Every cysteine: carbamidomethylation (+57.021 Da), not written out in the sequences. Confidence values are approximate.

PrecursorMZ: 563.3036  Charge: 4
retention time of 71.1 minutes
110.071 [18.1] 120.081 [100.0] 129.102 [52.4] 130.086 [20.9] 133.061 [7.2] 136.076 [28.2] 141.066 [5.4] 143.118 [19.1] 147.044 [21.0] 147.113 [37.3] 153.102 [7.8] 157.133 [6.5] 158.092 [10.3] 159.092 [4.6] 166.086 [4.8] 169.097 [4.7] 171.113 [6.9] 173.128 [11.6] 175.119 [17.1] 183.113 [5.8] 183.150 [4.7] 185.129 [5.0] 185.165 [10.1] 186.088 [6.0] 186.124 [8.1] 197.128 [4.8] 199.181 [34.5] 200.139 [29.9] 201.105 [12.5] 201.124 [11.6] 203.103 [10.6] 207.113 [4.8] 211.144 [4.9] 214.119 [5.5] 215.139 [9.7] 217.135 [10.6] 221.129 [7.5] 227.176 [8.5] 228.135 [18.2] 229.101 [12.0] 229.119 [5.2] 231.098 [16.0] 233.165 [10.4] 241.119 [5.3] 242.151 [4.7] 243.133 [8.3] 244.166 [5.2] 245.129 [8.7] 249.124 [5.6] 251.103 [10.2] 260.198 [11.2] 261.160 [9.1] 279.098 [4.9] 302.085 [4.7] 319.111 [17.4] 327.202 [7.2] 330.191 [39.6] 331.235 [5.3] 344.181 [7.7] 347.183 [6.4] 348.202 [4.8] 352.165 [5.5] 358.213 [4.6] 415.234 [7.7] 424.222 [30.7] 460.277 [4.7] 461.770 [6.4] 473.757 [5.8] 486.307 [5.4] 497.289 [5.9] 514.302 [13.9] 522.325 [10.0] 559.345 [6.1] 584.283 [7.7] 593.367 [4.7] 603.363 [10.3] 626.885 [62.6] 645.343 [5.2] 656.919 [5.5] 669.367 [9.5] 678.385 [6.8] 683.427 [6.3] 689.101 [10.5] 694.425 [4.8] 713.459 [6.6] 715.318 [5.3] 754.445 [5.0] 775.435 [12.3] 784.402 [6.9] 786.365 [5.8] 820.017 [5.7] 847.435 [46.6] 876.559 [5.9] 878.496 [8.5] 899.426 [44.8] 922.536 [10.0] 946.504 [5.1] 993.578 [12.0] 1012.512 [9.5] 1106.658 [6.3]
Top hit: PFIGVVNSFTELVPGHMHLR 90%
Theoretical neutral mass: 2249.1779 Da
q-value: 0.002
Measured neutral mass: 2249.185 Da
Residues the ladder does not order: P1-F2, V6-F9, T10-L12, P14-G15, H16-L19
Peak labels: [(110.071, "immonium H"), (120.081, "immonium F"), (158.092, "y1-NH3"), (175.119, "y1"), (217.135, "a2"), (245.129, "b2"), (344.181, "TEL internal"), (347.183, "y5²⁺"), (358.213, "b3"), (415.234, "b4"), (424.222, "y7²⁺"), (473.757, "y8²⁺"), (486.307, "a5"), (514.302, "b5"), (645.343, "y11²⁺"), (847.435, "y7"), (946.504, "y8")]

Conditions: Protein cleavage by trypsin. Instrument and fragmentation method: Orbitrap Exploris 480, HCD.